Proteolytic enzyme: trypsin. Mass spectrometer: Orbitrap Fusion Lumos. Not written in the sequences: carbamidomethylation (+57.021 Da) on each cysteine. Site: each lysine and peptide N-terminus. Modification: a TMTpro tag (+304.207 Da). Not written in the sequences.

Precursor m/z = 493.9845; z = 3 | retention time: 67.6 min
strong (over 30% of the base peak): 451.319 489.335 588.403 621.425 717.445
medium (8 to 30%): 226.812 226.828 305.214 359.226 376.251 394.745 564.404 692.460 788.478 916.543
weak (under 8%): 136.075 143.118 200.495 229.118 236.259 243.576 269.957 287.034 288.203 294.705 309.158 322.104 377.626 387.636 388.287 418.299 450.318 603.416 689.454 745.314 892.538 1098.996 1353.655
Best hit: AIVEAAGLK, near certain
Chemical formula: C55[13C]14H120N12[15N]4O18; Calculated monoisotopic mass: 1478.9318 Da; Precursor error: -0.1 ppm; Backbone bonds with an ion: 8 of 8; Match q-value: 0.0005
Fragment ions: y1 = 451.32, b4 = 717.45, b2 = 489.34, b3 = 588.40, y3 = 621.43, b1 = 376.25, b5 = 788.48, y2 = 564.40, b7 = 916.54, y4 = 692.46, whole tag = 305.21, a4 = 689.45, internal-VE = 229.12, y6 = 892.54, y3-H2O = 603.42